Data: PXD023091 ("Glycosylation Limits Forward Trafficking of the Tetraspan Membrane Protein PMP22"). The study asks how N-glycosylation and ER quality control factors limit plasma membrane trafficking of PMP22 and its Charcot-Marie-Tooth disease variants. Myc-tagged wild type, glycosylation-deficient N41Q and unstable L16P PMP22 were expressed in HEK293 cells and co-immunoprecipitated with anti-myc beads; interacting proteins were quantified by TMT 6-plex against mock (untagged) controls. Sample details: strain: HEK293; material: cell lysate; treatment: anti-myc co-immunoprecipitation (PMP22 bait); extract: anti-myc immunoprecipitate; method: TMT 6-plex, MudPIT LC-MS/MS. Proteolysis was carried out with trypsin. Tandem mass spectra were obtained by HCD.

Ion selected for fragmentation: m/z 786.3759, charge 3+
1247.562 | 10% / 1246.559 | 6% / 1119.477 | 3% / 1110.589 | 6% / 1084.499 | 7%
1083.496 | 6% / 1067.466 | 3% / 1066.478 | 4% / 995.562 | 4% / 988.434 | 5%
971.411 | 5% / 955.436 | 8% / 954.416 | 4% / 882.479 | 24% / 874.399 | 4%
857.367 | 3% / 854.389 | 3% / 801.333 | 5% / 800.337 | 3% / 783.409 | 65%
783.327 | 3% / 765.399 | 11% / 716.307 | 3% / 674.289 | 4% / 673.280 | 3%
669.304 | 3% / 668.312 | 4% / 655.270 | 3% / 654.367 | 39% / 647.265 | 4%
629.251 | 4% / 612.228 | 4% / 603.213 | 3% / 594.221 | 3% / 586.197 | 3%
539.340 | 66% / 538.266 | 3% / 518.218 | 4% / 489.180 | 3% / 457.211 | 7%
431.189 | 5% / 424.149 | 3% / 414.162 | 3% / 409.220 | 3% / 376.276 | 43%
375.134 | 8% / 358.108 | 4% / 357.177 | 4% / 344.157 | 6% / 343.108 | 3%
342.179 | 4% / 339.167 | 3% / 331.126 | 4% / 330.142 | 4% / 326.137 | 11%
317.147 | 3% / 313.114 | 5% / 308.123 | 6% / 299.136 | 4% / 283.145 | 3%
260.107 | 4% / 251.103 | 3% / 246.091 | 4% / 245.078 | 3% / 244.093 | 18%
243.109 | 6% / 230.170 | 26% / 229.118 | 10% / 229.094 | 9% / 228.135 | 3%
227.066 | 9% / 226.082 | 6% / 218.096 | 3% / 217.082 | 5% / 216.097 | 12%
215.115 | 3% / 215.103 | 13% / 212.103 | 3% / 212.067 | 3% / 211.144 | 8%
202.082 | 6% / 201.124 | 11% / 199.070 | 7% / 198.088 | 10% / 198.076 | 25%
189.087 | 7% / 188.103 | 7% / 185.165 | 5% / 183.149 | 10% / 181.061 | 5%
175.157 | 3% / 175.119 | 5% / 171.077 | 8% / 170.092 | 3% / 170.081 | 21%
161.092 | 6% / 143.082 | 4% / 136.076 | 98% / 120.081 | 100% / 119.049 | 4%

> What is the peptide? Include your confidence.
TSQNSELNNMQDLVEDYK[TMT6plex]
Assignment confidence: 99%

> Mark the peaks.
ion	m/z
immonium Y	136.08
a2+	161.09
b2-H2O+	171.08
int(SQ-CO)	188.10
b2+	189.09
int(SQ-H2O)	198.09
int(SE-H2O)	199.07
int(DL-CO)	201.12
int(NS)	202.08
int(QN-CO)	215.12
int(SQ)	216.10
int(SE)	217.08
int(NM-CO)	218.10
int(ED-H2O)	227.07
int(LN)	228.14
int(NN)	229.09
int(DL)	229.12
intact tag	230.17
int(QN)	243.11
int(QD)	244.09
int(ED)	245.08
int(NM)	246.09
int(MQ)	260.11
b3-H2O+	299.14
int(NSE-H2O)	313.11
b3+	317.15
int(SQN)	330.14
int(NSE)	331.13
int(ELN-H2O)	339.17
int(LNN)	342.18
int(ELN)	357.18
int(MQD)	375.13
y1+	376.28
b4-NH3+	414.16
b4+	431.19
int(NMQD)	489.18
b5+	518.22
y2+	539.34
b6-H2O+	629.25
b6+	647.27
y3+	654.37
y4-H2O+	765.40
y4+	783.41
b8-NH3+	857.37
b8+	874.40
y5+	882.48
b9-NH3+	971.41
b9+	988.43
y6+	995.56
y7+	1110.59
b10+	1119.48

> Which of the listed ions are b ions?
b2, b3, b4, b5, b6, b8, b9 and b10.

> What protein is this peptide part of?
Keratin, type II cytoskeletal 2 epidermal (KRT2, P35908), residues 248 to 265.

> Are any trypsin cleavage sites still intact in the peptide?
There are none.

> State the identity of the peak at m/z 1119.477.
At m/z 1119.477: b10+, corresponding to the first 10 residues (TSQNSELNNM), charge 1+.